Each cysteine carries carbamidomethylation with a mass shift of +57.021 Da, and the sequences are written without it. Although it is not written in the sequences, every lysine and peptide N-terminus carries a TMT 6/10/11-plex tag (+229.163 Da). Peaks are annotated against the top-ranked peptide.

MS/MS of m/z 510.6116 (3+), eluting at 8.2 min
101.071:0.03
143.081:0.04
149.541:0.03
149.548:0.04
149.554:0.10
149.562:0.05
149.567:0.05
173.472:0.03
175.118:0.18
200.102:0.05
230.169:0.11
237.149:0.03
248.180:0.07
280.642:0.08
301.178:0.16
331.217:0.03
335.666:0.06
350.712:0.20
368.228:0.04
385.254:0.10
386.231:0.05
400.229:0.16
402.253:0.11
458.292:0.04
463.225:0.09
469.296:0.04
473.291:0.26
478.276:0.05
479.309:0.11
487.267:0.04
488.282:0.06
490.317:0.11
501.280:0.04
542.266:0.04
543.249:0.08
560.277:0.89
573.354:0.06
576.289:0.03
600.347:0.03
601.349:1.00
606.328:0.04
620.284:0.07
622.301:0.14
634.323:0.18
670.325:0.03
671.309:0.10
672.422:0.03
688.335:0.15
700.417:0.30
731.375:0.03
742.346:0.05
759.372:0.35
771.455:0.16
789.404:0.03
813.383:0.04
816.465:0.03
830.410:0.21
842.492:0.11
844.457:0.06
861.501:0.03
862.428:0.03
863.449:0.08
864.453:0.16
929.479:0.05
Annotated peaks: {"175.118": "y1", "463.225": "y4", "560.277": "y5", "280.642": "y5^2", "688.335": "y6", "759.372": "y7", "830.410": "y8", "929.479": "y9", "331.217": "b1", "402.253": "b2", "473.291": "b3", "601.349": "b4", "700.417": "b5", "771.455": "b6", "842.492": "b7", "542.266": "y5-H2O", "543.249": "y5-NH3", "670.325": "y6-H2O", "671.309": "y6-NH3", "335.666": "y6-H2O^2", "742.346": "y7-NH3", "813.383": "y8-NH3", "573.354": "a4", "672.422": "a5", "143.081": "AA internal", "200.102": "AQ internal", "101.071": "immonium Q", "230.169": "tag ion"}
Peptide: TAAQVAAQPSNSR [99%]
PTMs: only the fixed ones
Formula: C60[13C]4H109N20[15N]O22
Calculated monoisotopic mass: 1528.8161 Da
Bonds covered: 10 of 12
Neutral mass: 1528.813 Da

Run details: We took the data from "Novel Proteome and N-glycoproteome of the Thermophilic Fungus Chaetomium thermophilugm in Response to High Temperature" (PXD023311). Sample from Thermochaetoides thermophila. Sample conditions: strain: CGMCC 3.17990; material: mycelium; medium: CCM medium; time: 3 days growth; temperature: 30, 50 and 55 °C mixed in one TMT set; fraction: 9. Protein digestion was performed with trypsin. Acquired on Q Exactive Plus with HCD.